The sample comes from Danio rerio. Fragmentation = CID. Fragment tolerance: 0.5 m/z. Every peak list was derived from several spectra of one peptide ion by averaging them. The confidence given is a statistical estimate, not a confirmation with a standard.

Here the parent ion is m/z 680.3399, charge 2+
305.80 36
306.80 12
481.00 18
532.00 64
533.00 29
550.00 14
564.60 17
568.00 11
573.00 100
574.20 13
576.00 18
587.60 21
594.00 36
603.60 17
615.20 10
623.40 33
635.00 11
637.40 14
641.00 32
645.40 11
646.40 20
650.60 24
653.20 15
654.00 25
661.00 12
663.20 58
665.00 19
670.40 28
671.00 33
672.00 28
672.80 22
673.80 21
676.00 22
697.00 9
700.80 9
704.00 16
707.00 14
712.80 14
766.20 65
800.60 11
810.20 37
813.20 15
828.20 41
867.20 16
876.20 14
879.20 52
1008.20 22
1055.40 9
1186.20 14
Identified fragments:
305.80 y2
532.00 y4
766.20 y6
879.20 y7
1008.20 y8
573.00 y9^2
623.40 y10^2
481.00 b4
594.00 b5
828.20 b7
576.00 b5-H2O
663.20 b6-H2O
810.20 b7-H2O
671.00 prec-H2O^2
533.00 y4 isotope
Sequences that fit: {"LTHELSFPEMR": 0.99}
Mods: none
Elemental formula: C60H94N16O18S
Calculated monoisotopic mass: 1358.6653 Da
Cleavages seen: 7 of 10
Stretches of unproven order: S6-F7, P8-E9, M10-R11